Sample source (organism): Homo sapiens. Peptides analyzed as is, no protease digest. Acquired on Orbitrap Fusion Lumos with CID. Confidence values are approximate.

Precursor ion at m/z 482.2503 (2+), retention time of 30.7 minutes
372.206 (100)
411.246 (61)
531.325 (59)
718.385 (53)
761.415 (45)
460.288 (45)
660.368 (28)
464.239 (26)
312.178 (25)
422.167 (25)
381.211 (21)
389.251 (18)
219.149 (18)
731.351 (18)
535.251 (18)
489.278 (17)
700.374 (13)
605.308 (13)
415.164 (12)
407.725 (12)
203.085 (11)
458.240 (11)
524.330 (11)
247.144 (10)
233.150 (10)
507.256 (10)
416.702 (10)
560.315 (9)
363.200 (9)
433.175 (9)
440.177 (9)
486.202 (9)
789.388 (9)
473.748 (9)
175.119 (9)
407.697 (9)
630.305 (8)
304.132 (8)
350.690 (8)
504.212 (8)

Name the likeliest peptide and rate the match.
#1 MATEAARTL (prob. 99%)

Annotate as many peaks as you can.
203.085  b2
233.150  y2
304.132  b3
372.206  y7-H2O++
381.211  y7++
389.251  y3
407.697  b8-H2O++
407.725  y8-H2O++
415.164  b4-H2O
416.702  b8++
433.175  b4
460.288  y4
486.202  b5-H2O
504.212  b5
531.325  y5
660.368  y6
731.351  b7
761.415  y7

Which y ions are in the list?
y2, y3, y4, y5, y6 and y7.